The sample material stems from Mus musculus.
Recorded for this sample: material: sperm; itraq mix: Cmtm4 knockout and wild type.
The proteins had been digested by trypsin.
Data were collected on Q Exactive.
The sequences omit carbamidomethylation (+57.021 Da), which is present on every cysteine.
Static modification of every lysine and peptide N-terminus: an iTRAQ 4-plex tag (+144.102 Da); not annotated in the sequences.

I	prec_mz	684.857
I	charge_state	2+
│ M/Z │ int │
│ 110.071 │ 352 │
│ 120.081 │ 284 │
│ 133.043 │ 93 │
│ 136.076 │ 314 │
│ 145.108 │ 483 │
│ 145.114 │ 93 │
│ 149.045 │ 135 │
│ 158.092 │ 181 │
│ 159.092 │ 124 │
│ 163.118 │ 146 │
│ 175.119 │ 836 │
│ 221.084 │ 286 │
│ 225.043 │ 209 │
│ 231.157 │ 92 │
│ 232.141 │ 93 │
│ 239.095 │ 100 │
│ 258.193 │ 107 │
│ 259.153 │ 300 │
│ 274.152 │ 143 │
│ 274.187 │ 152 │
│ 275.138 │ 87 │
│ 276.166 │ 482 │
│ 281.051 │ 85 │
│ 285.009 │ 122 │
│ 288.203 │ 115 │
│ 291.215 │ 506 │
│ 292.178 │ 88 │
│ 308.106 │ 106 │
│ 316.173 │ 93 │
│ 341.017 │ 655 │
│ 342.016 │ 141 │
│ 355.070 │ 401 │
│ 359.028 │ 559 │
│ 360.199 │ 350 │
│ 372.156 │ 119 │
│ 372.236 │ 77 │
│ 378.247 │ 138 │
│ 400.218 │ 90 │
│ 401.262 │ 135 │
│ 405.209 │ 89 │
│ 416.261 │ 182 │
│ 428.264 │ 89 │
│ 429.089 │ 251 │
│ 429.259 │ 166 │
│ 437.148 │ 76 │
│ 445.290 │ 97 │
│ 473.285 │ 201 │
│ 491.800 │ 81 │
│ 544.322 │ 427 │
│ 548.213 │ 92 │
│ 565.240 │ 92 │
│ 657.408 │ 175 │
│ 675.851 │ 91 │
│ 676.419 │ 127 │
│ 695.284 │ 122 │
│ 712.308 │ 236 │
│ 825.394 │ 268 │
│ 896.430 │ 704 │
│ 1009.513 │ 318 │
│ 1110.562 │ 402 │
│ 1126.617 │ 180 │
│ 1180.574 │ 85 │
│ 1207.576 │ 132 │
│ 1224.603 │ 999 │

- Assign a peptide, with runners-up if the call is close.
  NTIAIFCETR (confidence 0.99)

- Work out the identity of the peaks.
  175.12 is y_1, 896.43 is y_7, 145.11 is intact tag, 276.17 is y_2, 544.32 is b_4, 1110.56 is y_9, 360.20 is b_2, 1009.51 is y_8, 259.15 is b_1, 120.08 is imm F, 825.39 is y_6, 712.31 is y_5, 473.29 is b_3, 158.09 is y_1-NH3, 657.41 is b_5, 695.28 is y_5-NH3, 308.11 is internal-FC, 445.29 is a_3, 133.04 is imm C(cam), 548.21 is y_4-NH3, 231.16 is a_1, 565.24 is y_4, 675.85 is parent-H2O²⁺, 405.21 is y_3, 437.15 is internal-FCE

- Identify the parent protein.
  Long-chain-fatty-acid--CoA ligase 4 (Acsl4, Q9QUJ7), residues 151 to 160.